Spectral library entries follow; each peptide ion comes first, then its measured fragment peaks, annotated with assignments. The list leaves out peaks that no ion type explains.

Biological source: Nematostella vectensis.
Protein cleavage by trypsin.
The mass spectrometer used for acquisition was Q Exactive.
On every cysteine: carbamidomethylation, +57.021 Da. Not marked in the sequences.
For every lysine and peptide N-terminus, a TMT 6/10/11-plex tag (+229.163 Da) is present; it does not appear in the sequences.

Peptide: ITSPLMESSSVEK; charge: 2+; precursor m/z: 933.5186
230.169 [100.0] (tag ion);
315.258 [24.5] (a1);
343.253 [36.6] (b1);
376.275 [30.0] (y1);
444.300 [22.2] (b2);
487.307 [6.0] (y2-H2O);
503.338 [7.0] (a3);
505.317 [15.8] (y2);
513.321 [6.1] (b3-H2O);
531.332 [24.1] (b3);
604.386 [6.3] (y3);
691.415 [6.1] (y4);
741.468 [10.0] (b5);
778.447 [6.4] (y5);
865.480 [13.0] (y6);
994.523 [6.1] (y7);
1001.551 [6.4] (b7);
1335.698 [11.6] (y10)
Certainty: 99%

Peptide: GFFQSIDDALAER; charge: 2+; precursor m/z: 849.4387
112.087 [8.7] (imm(R-NH3));
120.081 [12.3] (imm(F));
158.092 [12.7] (y1-NH3);
175.118 [87.9] (y1);
201.086 [8.9] (internal AE);
230.169 [55.9] (tag ion);
259.196 [8.8] (a1);
287.134 [9.5] (y2-NH3);
287.191 [26.3] (b1);
358.171 [13.0] (y3-NH3);
406.264 [25.8] (a2);
434.259 [32.6] (b2);
553.332 [14.2] (a3);
559.318 [100.0] (y5);
581.327 [23.1] (b3);
674.344 [52.9] (y6);
709.384 [32.7] (b4);
778.406 [17.0] (b5-H2O);
796.416 [27.1] (b5);
891.489 [9.7] (b6-H2O);
909.501 [12.3] (b6);
989.486 [18.8] (y9);
1024.526 [24.2] (b7);
1139.554 [51.4] (b8);
1210.590 [27.3] (b9);
1264.614 [18.0] (y11);
1323.673 [9.7] (b10)
Certainty: 99%

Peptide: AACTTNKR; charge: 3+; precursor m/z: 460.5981
112.087 [12.9] (imm(R-NH3));
133.043 [16.8] (imm(C(cam)));
175.118 [58.5] (y1);
230.169 [100.0] (tag ion);
266.691 [8.9] (y2 2+);
273.211 [8.4] (a1);
301.206 [22.2] (b1);
372.243 [29.5] (b2);
515.348 [12.7] (y2-NH3);
532.273 [32.2] (b3);
629.391 [31.2] (y3-NH3);
633.320 [13.9] (b4);
716.357 [13.8] (b5-H2O);
730.438 [11.2] (y4-NH3);
1079.578 [35.6] (y7)
Certainty: 99%

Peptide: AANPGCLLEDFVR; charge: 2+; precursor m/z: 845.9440
120.081 [29.0] (imm(F));
158.092 [10.6] (y1-NH3);
175.118 [95.9] (y1);
230.169 [91.0] (tag ion);
257.160 [10.9] (y2-NH3);
273.211 [34.1] (a1);
301.206 [58.5] (b1);
315.111 [11.3] (internal PGC);
344.248 [18.6] (a2);
372.243 [52.9] (b2);
421.254 [100.0] (y3);
458.291 [23.5] (a3);
486.285 [86.1] (b3);
536.281 [28.6] (y4);
640.358 [11.7] (b5);
772.394 [10.7] (a6);
800.385 [24.5] (b6);
837.426 [25.0] (p-NH3 2+);
913.472 [24.0] (b7);
1026.558 [11.7] (b8);
1108.542 [13.8] (y9);
1205.594 [80.6] (y10);
1270.626 [32.2] (b10);
1319.636 [20.8] (y11);
1390.672 [34.0] (y12)
Certainty: 99%